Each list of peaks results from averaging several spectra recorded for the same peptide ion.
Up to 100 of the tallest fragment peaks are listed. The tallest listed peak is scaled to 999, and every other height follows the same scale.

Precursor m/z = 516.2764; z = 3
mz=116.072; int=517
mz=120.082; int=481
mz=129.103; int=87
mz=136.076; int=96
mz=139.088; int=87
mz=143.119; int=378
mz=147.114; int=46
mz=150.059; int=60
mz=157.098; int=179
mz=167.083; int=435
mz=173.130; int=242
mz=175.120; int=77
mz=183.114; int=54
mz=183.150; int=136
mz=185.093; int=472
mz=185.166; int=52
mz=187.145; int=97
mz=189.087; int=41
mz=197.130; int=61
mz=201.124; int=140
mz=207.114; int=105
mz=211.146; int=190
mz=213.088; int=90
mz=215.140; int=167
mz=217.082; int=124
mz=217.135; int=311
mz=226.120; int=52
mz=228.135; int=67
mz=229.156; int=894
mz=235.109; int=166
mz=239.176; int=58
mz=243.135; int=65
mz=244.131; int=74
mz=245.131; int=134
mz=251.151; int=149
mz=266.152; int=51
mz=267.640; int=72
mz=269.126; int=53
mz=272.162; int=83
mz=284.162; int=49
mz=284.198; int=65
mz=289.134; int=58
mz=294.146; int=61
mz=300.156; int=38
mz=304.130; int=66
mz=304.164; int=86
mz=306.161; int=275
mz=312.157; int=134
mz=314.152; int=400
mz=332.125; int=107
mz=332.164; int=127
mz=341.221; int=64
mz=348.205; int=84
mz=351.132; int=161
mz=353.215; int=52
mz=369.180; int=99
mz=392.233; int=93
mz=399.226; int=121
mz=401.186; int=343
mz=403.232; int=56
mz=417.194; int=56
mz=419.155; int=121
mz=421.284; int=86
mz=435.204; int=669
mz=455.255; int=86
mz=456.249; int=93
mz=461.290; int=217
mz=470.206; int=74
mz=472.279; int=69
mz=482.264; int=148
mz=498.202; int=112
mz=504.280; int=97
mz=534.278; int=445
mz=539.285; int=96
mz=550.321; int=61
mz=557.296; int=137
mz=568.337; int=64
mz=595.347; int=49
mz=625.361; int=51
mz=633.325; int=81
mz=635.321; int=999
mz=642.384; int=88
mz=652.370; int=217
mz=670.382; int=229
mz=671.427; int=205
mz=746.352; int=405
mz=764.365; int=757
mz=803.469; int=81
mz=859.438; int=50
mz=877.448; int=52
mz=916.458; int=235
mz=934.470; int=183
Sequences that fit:
  LGLDTLGIETVERM, 99%
Modified residues: none
Formula: C66H115N17O23S
Backbone bonds with an ion: 10 of 13
Protein: Arginine--tRNA ligase (argS, P11875)
Organism: Escherichia coli
Peak labels: 150.059 y1, 306.161 y2, 435.204 y3, 534.278 y4, 267.640 y4++, 635.321 y5, 764.365 y6, 877.448 y7, 934.470 y8, 284.198 b3, 399.226 b4, 670.382 b7, 289.134 y2-NH3, 417.194 y3-H2O, 746.352 y6-H2O, 859.438 y7-H2O, 916.458 y8-H2O, 482.264 b5-H2O, 595.347 b6-H2O, 652.370 b7-H2O, 143.119 a2, 642.384 a7, 272.162 int. TLG, 300.156 int. GIE

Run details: The sample under study is from Escherichia coli. Fragment ions were generated by HCD.